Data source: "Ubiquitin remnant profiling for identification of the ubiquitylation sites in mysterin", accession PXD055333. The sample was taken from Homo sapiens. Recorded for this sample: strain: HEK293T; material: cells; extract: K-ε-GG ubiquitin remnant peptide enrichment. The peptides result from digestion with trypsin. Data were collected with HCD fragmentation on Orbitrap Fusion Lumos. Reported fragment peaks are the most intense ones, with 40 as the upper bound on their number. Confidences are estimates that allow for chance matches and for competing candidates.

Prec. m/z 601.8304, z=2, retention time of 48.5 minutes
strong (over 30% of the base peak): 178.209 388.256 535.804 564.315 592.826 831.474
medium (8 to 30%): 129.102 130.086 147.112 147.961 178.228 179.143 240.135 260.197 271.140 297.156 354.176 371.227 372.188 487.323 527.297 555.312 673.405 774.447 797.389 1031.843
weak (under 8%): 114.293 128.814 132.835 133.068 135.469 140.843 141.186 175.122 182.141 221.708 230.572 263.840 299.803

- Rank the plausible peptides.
  EK[GG]GTWVQLK [firm]

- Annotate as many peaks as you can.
  129.102 (y1-H2O), 130.086 (y1-NH3), 147.112 (y1), 260.197 (y2), 354.176 (b2-H2O), 371.227 (y3-NH3), 372.188 (b2), 388.256 (y3), 487.323 (y4), 527.297 (internal-WVQL), 592.826 (parent-H2O++), 673.405 (y5), 774.447 (y6), 797.389 (b6-H2O), 831.474 (y7)

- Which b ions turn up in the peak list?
  b2.

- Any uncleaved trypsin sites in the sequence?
  There are none.